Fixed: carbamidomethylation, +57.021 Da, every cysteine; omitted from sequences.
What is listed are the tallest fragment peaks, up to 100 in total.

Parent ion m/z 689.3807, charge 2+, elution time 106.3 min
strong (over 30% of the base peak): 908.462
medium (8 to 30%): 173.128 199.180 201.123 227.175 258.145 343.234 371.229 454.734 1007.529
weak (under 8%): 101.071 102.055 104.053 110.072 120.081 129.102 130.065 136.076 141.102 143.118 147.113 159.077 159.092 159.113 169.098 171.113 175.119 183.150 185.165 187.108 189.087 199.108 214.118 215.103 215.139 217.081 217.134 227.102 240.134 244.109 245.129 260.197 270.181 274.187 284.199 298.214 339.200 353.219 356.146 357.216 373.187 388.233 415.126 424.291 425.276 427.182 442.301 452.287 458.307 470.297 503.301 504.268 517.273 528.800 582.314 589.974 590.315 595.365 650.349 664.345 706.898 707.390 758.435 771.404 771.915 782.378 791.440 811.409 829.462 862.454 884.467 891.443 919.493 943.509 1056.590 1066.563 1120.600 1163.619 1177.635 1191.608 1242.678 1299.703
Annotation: 175.119 y1 | 388.233 y4 | 517.273 y5 | 664.345 y6 | 811.409 y7 | 908.462 y8 | 454.734 y8(2+) | 1007.529 y9 | 504.268 y9(2+) | 1177.635 y11 | 201.123 b2 | 258.145 b3 | 371.229 b4 | 470.297 b5 | 891.443 y8-NH3 | 240.134 b3-H2O | 353.219 b4-H2O | 452.287 b5-H2O | 173.128 a2 | 343.234 a4 | 442.301 a5 | 143.118 internal LG-CO | 171.113 internal LG | 217.134 internal PF-CO | 245.129 internal PF | 270.181 internal GLV | 284.199 internal LGL | 102.055 Imm-E | 120.081 Imm-F
Sequence: SLGLVPFFEAAAR
Est. probability: 99%
Mods: none | Chemical formula: C65H100N16O17 | Mass error: +1.2 ppm | Cleavages seen: 9 of 12 | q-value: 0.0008 | Protein match: Cobyric acid synthase (cobQ, A0ABX6EH16) | Location: 220-232 | Residues the ladder does not order: S1-L2
Apparently also in the isolation window: VNPFQFLQEVR, 2+, precursor 688.87. Ions: 214.118 b2 | 274.187 y2 | 791.440 y6 | 919.493 y7 | 1066.563 y8 | 1163.619 y9

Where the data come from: Species sampled: Methylocystis hydrogenophila. Recorded for this sample: strain: SC2; material: cells. Proteins were cut into peptides with trypsin. Spectrometer: Q Exactive.